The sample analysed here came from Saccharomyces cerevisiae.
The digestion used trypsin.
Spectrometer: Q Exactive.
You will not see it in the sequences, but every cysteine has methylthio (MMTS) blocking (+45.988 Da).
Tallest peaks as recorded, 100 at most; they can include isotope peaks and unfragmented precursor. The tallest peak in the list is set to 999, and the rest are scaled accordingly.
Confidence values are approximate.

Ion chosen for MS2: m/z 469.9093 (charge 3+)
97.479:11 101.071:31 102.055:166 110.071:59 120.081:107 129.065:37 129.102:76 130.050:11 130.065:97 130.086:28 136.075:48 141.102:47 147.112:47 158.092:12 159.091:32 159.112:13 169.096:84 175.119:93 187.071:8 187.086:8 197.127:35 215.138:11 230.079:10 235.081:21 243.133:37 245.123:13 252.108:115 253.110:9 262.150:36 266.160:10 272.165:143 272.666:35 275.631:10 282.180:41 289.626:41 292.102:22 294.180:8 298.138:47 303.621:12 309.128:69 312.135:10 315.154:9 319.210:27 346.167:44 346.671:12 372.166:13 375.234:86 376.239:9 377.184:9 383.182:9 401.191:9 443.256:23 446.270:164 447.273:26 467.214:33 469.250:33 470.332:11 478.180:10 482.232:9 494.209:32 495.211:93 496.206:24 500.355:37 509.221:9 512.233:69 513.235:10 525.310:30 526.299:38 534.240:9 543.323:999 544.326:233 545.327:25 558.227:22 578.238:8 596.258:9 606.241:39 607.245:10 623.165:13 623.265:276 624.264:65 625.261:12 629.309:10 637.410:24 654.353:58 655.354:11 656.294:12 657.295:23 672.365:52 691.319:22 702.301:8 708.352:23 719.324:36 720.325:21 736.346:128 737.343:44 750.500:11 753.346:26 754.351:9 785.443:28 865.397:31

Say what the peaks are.
immonium Q = 101.071, immonium E = 102.055, immonium H = 110.071, internal-PA-CO = 141.102, y1-NH3+ = 158.092, immonium W = 159.091, internal-PA = 169.096, y1+ = 175.119, internal-LE-CO = 215.138, b2-NH3+ = 235.081, internal-LE = 243.133, y2-NH3+ = 245.123, b2+ = 252.108, b2+ 13C = 253.110, y2+ = 262.150, y5++ = 272.165, y5++ 13C = 272.666, internal-PAL = 282.180, b3-NH3+ = 292.102, internal-EPA = 298.138, b5-NH3++ = 303.621, b3+ = 309.128, b5++ = 312.135, internal-GWQ = 372.166, y3+ = 375.234, y3+ 13C = 376.239, y4+ = 446.270, y4+ 13C = 447.273, a4+ = 467.214, b4-NH3+ = 478.180, b4+ = 495.211, internal-HGWQ = 509.221, y5-H2O+ = 525.310, y5-NH3+ = 526.299, y5+ = 543.323, y5+ 13C = 544.326, y5+ 13C2 = 545.327, b5-NH3+ = 606.241, b5-NH3+ 13C = 607.245, b5+ = 623.265, b5+ 13C = 624.264, y6-H2O+ = 654.353, y6-H2O+ 13C = 655.354, y6+ = 672.365, a6+ = 708.352, b6-NH3+ = 719.324, b6-NH3+ 13C = 720.325, b6+ = 736.346, b6+ 13C = 737.343, y7+ = 785.443, b7+ = 865.397

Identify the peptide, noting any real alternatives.
NHGWQLEPALSR, probability 99%

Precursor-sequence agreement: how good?
We calculate m/z 469.9091, so the error is +0.4 ppm.

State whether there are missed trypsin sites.
No, none.

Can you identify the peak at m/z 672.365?
m/z 672.365 corresponds to y6+, i.e. the last 6 residues (EPALSR), charge 1+.

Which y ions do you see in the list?
y1, y2, y3, y4, y5, y6 and y7.